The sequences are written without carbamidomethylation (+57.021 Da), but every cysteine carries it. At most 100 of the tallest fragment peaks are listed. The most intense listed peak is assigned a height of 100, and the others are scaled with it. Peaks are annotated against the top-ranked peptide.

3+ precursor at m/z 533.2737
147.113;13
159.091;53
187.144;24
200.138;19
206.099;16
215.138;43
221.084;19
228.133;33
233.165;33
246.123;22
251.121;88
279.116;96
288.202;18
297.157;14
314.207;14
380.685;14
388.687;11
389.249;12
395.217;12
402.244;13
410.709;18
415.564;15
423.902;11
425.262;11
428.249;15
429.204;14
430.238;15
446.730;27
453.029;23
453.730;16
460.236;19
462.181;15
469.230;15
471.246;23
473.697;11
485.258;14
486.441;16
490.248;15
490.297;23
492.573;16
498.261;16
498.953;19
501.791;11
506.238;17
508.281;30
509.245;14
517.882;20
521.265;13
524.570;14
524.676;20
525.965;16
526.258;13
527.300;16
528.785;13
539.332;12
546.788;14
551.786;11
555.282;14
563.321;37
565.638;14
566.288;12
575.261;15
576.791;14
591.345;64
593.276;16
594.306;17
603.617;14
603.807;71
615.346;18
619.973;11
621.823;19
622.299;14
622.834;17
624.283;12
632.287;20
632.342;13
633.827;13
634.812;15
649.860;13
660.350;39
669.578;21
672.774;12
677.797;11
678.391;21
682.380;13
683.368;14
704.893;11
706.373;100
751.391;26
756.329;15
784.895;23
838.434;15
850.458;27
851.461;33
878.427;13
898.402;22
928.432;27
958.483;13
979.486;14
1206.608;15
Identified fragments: y1+ (147.113), Imm-W (159.091), internal-IGG (228.133), a2+ (251.121), b2+ (279.116), y2+ (389.249), y6++ (446.730), y7++ (490.248), y3+ (490.297), b5+ (506.238), y8++ (546.788), y9-H2O++ (566.288), y4+ (591.345), y10++ (603.807), y11++ (660.350), y7+ (979.486), y10+ (1206.608)
Putative peptide: MFIGGLSWDTTK[GG]K [75%]; else MFIGGLSWDTTKK[GG] [25%]
Too few site-determining ions to place the modification firmly.
Protein match: Heterogeneous nuclear ribonucleoprotein D0 (HNRNPD, Q14103)
Protein's organism: Homo sapiens

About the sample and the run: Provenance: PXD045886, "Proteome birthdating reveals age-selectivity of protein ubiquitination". The sample material stems from Homo sapiens. Experimental condition: treatment: vehicle (DMSO). Enzymatic digestion was performed using trypsin. MS/MS on Orbitrap Fusion Lumos, fragmentation by HCD.